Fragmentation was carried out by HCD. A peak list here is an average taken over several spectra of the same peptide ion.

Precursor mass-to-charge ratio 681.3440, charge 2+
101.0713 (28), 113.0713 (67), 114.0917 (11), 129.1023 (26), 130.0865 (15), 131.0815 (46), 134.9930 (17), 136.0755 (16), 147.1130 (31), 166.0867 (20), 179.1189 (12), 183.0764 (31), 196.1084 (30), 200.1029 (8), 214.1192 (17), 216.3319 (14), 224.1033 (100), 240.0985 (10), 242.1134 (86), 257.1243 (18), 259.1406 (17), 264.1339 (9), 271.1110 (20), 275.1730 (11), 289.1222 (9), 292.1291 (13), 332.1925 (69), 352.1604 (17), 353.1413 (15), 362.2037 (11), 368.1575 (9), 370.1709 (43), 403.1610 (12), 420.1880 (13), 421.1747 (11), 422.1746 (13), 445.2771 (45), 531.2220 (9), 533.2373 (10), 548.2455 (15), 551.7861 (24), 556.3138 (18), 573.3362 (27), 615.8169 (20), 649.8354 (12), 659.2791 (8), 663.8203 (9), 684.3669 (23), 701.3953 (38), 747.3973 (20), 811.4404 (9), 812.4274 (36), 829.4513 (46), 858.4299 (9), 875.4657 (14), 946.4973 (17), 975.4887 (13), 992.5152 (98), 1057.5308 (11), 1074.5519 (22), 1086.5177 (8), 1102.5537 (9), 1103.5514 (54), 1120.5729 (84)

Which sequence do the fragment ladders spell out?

Precursor neutral mass is 1360.673 Da (m/z 681.3440, charge state 2+).

Reading from the C-terminal end, the y series starts at water plus a proton (19.018):
y1 147.1130: +128.0952 = K
y2 275.1730: +128.0600 = Q
y3 332.1925: +57.0195 = G
y4 445.2771: +113.0846 = L/I
y5 573.3362: +128.0591 = Q
y6 701.3953: +128.0591 = Q
y7 829.4513: +128.0560 = Q
y8 992.5152: +163.0639 = Y
y9 1120.5729: +128.0577 = Q
From the end of the y ladder to the whole peptide (MH+): 241.11 = a gap, left open

b ladder (N-terminus first), start = proton (1.007):
b 242.1134: +241.1061 = a gap, left open
b 370.1709: +128.0575 = Q
b 533.2373: +163.0664 = Y

What the steps support is {241.1061}QYQQQLGQK; they leave the rest open. I and L are not distinguished.

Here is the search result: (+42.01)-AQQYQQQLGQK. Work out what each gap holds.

241.1061 Da is (+42.01)-AQ, whose residues add up to 241.106.
Its calculated mass is 1360.674 Da, and the precursor gives 1360.673.

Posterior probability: 0.99
Annotated peaks:
imm Q	101.0713
y1-H2O+	129.1023
y1-NH3+	130.0865
imm Y	136.0755
y1+	147.1130
a2+	214.1192
b2-H2O+	224.1033
b2+	242.1134
internal QQ	257.1243
internal QY-CO	264.1339
y2+	275.1730
internal QY	292.1291
y3+	332.1925
b3-H2O+	352.1604
b3-NH3+	353.1413
b3+	370.1709
internal QQY	420.1880
y4+	445.2771
b4+	533.2373
internal QQYQ	548.2455
y5-NH3+	556.3138
y5+	573.3362
y6-NH3+	684.3669
y6+	701.3953
y7-NH3+	812.4274
y7+	829.4513
y8-NH3+	975.4887
y8+	992.5152
y9-NH3+	1103.5514
y9+	1120.5729